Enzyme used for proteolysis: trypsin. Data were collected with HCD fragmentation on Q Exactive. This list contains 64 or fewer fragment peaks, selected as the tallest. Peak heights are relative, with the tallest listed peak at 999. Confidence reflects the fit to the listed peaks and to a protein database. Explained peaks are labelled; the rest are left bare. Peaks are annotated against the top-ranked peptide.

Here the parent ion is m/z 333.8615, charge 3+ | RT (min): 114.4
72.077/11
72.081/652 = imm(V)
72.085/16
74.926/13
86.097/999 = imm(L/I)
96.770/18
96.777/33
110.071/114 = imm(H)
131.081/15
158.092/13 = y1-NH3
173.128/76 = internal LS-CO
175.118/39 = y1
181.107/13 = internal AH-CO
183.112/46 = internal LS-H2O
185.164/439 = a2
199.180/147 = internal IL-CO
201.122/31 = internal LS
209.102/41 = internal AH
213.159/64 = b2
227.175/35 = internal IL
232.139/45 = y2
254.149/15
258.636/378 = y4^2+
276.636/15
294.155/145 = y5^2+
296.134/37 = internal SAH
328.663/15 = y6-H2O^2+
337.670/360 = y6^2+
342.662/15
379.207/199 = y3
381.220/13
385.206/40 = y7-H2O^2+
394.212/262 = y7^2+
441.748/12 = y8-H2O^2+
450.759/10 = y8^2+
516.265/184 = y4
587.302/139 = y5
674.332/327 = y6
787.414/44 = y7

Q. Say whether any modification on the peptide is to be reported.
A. Nope.

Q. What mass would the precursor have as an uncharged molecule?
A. M = (m/z − 1.00728) × 3 = 998.563 Da.

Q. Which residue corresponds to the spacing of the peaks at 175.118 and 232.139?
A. For a gap of 57.021, the match is glycine (G), with residue mass 57.021.

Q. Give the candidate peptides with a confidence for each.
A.
- VILSAHFGR, probability 0.99

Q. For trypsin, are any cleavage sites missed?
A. No missed sites.